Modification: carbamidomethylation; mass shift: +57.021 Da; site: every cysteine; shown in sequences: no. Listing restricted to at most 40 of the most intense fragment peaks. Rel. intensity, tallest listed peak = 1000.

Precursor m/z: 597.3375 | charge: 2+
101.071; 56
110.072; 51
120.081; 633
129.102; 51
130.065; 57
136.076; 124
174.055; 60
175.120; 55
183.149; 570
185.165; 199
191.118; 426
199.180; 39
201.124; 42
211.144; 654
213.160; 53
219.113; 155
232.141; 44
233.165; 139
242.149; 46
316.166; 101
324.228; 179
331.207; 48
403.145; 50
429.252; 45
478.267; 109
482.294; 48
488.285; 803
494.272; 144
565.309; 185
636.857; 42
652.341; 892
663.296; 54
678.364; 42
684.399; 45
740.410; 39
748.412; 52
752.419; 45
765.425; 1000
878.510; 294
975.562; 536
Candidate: AFPLLSAYVGR
Conf.: 99%
Elemental formula: C57H88N14O14; Monoisotopic mass: 1192.6604 Da; Precursor error: +0.0 ppm; From protein: Glutathione S-transferase P (GSTP1, P09211); Protein's organism: Homo sapiens
Fragment ions:
- 120.08: immonium F
- 136.08: immonium Y
- 175.12: y1
- 183.15: int. PL-CO
- 191.12: a2
- 201.12: int. LS
- 211.14: int. PL
- 219.11: b2
- 232.14: y2
- 316.17: b3
- 324.23: int. PLL
- 331.21: y3
- 429.25: b4
- 482.29: int. PLLSA
- 488.29: y9^2+
- 494.27: y4
- 565.31: y5
- 652.34: y6
- 765.43: y7
- 878.51: y8
- 975.56: y9

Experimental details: The material is from Homo sapiens. The sample: strain: Jurkat; extract: K-GG peptide immunoprecipitation; method: SILAC triple labelling (light/medium/heavy), basic reversed-phase fractionation; fraction: basic reversed-phase fraction 4. The fragments were produced by HCD.